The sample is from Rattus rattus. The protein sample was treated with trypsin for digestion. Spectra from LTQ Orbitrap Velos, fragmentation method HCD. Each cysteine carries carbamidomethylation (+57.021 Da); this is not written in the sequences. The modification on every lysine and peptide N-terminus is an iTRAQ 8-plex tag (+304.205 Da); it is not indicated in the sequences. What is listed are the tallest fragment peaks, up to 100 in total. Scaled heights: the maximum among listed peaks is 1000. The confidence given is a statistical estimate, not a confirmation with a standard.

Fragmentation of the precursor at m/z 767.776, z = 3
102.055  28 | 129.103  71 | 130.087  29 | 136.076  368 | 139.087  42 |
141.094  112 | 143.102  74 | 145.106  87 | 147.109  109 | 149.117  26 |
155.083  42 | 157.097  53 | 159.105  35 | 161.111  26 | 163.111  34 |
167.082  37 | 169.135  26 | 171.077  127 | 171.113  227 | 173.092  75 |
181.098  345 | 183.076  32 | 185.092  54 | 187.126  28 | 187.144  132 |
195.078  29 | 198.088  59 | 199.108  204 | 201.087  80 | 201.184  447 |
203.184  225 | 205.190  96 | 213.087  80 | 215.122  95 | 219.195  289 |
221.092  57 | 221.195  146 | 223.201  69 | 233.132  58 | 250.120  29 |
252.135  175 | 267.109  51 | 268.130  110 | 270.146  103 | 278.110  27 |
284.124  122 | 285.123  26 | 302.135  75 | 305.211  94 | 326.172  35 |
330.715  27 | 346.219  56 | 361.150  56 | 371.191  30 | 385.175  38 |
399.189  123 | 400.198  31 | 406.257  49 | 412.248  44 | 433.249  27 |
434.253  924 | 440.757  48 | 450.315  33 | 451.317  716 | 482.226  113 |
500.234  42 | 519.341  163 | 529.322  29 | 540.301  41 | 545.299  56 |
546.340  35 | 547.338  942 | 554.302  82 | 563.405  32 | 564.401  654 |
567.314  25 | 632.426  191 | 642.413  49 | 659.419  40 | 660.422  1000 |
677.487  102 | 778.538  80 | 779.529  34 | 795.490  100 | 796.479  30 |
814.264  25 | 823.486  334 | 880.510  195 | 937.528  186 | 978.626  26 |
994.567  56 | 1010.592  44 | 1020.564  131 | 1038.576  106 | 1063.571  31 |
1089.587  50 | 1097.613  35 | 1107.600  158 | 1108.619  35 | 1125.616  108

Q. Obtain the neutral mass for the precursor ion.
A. It is 2300.306 Da, since (m/z − 1.00728) × 3 gives that value.

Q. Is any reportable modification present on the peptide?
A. No.

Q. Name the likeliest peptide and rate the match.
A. ELLYGGTSPTAETILK
Posterior probability: 99%

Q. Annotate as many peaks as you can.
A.
y1	451.317
y2	564.401
y3	677.487
y4	778.538
y6	978.626
b1	434.253
b2	547.338
b3	660.422
b4	823.486
b5	880.510
b6	937.528
b7	1038.576
b8	1125.616
b2-H2O	529.322
b3-H2O	642.413
b7-H2O	1020.564
b8-H2O	1107.600
a1	406.257
a2	519.341
a3	632.426
a4	795.490
a7	1010.592
a8	1097.613
internal-TA-H2O	155.083
internal-SP-CO	157.097
internal-SP-H2O	167.082
internal-PT-CO	171.113
internal-TA	173.092
internal-PT-H2O	181.098
internal-AE-H2O	183.076
internal-SP	185.092
internal-PT	199.108
internal-AE	201.087
internal-YG	221.092
internal-PTA-H2O	252.135
internal-PTA	270.146
internal-YGG	278.110
internal-TAE-H2O	284.124
internal-TAE	302.135
internal-PTAE	399.189
internal-PTAET	500.234
E immonium	102.055
Y immonium	136.076
intact tag	305.211
internal-TAE-H2O isotope	285.123
internal-PTAE isotope	400.198
y4 isotope	779.529
b8-H2O isotope	1108.619

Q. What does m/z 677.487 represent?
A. mz=677.487; ion=y3; description=the last 3 residues (ILK), charge 1+

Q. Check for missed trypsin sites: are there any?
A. No, none.

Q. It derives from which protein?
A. Double-stranded RNA-binding protein Staufen homolog 1 (Stau1, Q66HP4, Rattus norvegicus), residues 435 to 450.

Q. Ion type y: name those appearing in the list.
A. y1, y2, y3, y4 and y6.